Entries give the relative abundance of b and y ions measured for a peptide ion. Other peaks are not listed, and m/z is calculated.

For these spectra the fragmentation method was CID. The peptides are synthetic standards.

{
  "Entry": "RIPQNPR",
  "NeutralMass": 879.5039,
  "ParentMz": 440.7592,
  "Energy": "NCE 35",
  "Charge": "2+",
  "mz": [175.1190, 270.1924, 272.1717, 306.1666, 353.7034, 362.7086, 367.2452, 386.2146, 495.3038, 514.2732, 609.3467, 611.3260, 706.3995, 724.4100],
  "intensity": [70, 160, 220, 180, 30, 240, 90, 40, 190, 30, 850, 1000, 130, 630],
  "label": ["y1", "b2", "y2", "y5 2+", "b6 2+", "y6 2+", "b3", "y3", "b4", "y4", "b5", "y5", "b6", "y6"]
}

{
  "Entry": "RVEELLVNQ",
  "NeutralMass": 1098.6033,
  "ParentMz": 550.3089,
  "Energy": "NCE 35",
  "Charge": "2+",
  "mz": [256.1768, 257.6346, 261.1194, 360.1878, 370.7187, 385.2194, 420.2529, 473.2718, 477.2744, 514.2620, 586.3559, 627.3461, 715.3985, 740.4301, 839.4985, 844.4411, 953.5414],
  "intensity": [10, 20, 410, 210, 40, 50, 80, 130, 200, 100, 50, 170, 50, 470, 1000, 10, 280],
  "label": ["b2", "b4 2+", "y2", "y3", "b6 2+", "b3", "b7 2+", "y4", "b8 2+", "b4", "y5", "b5", "y6", "b6", "b7", "y7", "b8"]
}

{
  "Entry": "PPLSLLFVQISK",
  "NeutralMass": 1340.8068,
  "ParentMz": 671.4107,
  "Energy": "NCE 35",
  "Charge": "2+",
  "mz": [195.1128, 234.1448, 308.1969, 347.2289, 395.2289, 474.2999, 475.2875, 508.3130, 574.3559, 621.3970, 622.8843, 721.4243, 768.4655, 834.5084, 867.5339, 947.5924, 995.5924, 1034.6245, 1108.6765, 1147.7085, 1195.7085, 1244.7612],
  "intensity": [20, 410, 260, 300, 220, 20, 280, 260, 410, 470, 780, 930, 670, 890, 590, 330, 1000, 890, 530, 460, 170, 440],
  "label": ["b2", "y2", "b3", "y3", "b4", "y8 2+", "y4", "b5", "y5", "b6", "y11 2+", "y6", "b7", "y7", "b8", "y8", "b9", "y9", "b10", "y10", "b11", "y11"]
}

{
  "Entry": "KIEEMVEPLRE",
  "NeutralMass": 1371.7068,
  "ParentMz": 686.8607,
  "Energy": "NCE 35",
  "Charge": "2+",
  "mz": [242.1863, 304.1616, 371.2289, 371.7083, 417.2456, 437.2286, 500.2715, 514.2984, 613.3341, 622.8132, 631.3120, 643.3409, 730.3804, 742.4094, 859.4230, 873.4499, 1002.4924, 1069.5598, 1131.5350, 1244.6191],
  "intensity": [50, 40, 80, 70, 20, 20, 80, 1000, 660, 160, 160, 580, 210, 570, 440, 550, 500, 50, 970, 490],
  "label": ["b2", "y2", "b3", "y6 2+", "y3", "y7 2+", "b4", "y4", "b10 2+", "y10 2+", "b5", "y5", "b6", "y6", "b7", "y7", "y8", "b9", "y9", "y10"]
}

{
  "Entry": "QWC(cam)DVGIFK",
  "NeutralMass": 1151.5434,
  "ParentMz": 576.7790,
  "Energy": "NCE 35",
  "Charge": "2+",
  "mz": [232.6470, 282.1812, 294.1812, 315.1452, 407.2653, 419.7100, 464.2867, 475.1758, 512.7497, 563.3552, 590.2028, 678.3821, 689.2712, 746.2927, 838.4128, 859.3767, 1006.4451, 1024.4921],
  "intensity": [13, 26, 526, 211, 105, 26, 605, 171, 908, 474, 105, 408, 184, 118, 1000, 421, 197, 79],
  "label": ["y4 2+", "y5 2+", "y2", "b2", "y3", "y7 2+", "y4", "b3", "y8 2+", "y5", "b4", "y6", "b5", "b6", "y7", "b7", "b8", "y8"]
}

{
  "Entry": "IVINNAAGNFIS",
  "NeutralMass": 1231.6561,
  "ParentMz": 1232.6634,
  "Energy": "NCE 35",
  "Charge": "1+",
  "mz": [537.2667, 554.3297, 608.3038, 625.3668, 679.3409, 696.4039, 753.4254, 793.3839, 867.4683, 907.4268, 1014.5367, 1020.5109, 1127.6207],
  "intensity": [30, 10, 140, 80, 190, 70, 40, 50, 220, 110, 920, 150, 1000],
  "label": ["y5", "b5", "y6", "b6", "y7", "b7", "b8", "y8", "b9", "y9", "b10", "y10", "b11"]
}